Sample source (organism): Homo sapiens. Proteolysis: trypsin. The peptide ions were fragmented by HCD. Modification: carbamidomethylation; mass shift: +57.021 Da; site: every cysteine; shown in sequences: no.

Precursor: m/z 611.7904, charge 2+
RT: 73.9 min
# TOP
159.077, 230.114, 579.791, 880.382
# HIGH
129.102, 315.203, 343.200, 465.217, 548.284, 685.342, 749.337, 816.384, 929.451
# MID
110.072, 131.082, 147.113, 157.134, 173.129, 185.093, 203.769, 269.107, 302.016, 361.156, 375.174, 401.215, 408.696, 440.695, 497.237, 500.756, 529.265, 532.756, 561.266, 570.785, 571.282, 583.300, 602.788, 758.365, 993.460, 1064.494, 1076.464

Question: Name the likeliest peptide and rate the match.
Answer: TGAIMHFGNM(ox)K
Estimated probability: 99%
Not ruled out: none in contention

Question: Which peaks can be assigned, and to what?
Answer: 110.072 = H immonium | 129.102 = y1-H2O | 131.082 = a2 | 147.113 = y1 | 159.077 = b2 | 230.114 = b3 | 269.107 = int MH | 315.203 = a4 | 343.200 = b4 | 375.174 = y6++ | 401.215 = y4-CH4SO | 408.696 = y7-CH4SO++ | 440.695 = y7++ | 465.217 = y4 | 497.237 = y8++ | 500.756 = y9-CH4SO++ | 529.265 = y10-CH4SO++ | 532.756 = y9++ | 548.284 = y5-CH4SO | 561.266 = y10++ | 579.791 = precursor-CH4SO++ | 602.788 = precursor-H2O++ | 685.342 = y6-CH4SO | 749.337 = y6 | 758.365 = b7 | 816.384 = y7-CH4SO | 880.382 = y7 | 993.460 = y8 | 1064.494 = y9 | 1076.464 = b10

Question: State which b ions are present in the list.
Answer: b2, b3, b4, b7 and b10.

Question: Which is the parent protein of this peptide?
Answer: Myosin-15 (MYH15, Q9Y2K3), residues 345 to 355 (not unique: other genes encoding it, 1).